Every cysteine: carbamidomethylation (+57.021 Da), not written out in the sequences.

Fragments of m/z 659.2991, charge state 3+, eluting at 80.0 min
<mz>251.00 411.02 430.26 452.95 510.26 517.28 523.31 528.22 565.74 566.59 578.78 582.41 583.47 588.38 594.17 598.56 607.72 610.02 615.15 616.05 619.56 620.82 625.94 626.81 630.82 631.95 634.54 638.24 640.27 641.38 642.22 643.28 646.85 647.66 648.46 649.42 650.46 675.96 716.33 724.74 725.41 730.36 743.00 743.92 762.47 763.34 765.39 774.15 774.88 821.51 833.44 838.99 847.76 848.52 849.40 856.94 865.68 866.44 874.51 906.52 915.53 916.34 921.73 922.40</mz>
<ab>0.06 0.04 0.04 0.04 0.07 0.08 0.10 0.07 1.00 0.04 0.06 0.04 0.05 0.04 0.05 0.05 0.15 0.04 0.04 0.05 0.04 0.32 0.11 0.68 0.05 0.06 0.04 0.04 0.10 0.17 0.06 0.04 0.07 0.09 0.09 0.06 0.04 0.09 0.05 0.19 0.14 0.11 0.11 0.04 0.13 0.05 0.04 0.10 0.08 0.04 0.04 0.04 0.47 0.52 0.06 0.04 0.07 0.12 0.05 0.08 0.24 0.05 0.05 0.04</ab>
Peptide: EVAEVS(+79.97)PLS(+79.97)AANMSIAVK
Probability correct: 99%
Alternatives: none found
PTMs: phosphorylation on S6 and phosphorylation on S9
Chemical formula: C78H136N20O33P2S
Explained intensity: 29%
Cleavages seen: 9 of 17
Taxon: Mus musculus
Neutral mass: 1974.875 Da
Order taken from the database: E1-V2, E4-V5, P7-S9, N12-M13, I15-K18
Fragment matches:
430.26  y4
452.95  y9^2
510.26  b5-H2O
517.28  y5
523.31  b10-H3PO4^2
528.22  b5
607.72  b11^2
626.81  prec-H3PO4^3
641.38  y12^2
675.96  y13-H3PO4^2
724.74  y13^2 or b14-H3PO4^2
730.36  b13^2
762.47  y7
763.34  y7 13C
833.44  y8
838.99  y15^2
874.51  y16^2

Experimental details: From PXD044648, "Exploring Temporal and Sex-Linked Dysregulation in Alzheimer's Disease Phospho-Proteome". The sample comes from Mus musculus. Conditions of this sample: material: hippocampus; time: 9 months of age; extract: TiO2-enriched phosphopeptides. enzyme=trypsin. For these measurements the instrument was LTQ Orbitrap Elite and fragmentation was done by CID. Expect fragment mass errors of up to 0.5 m/z.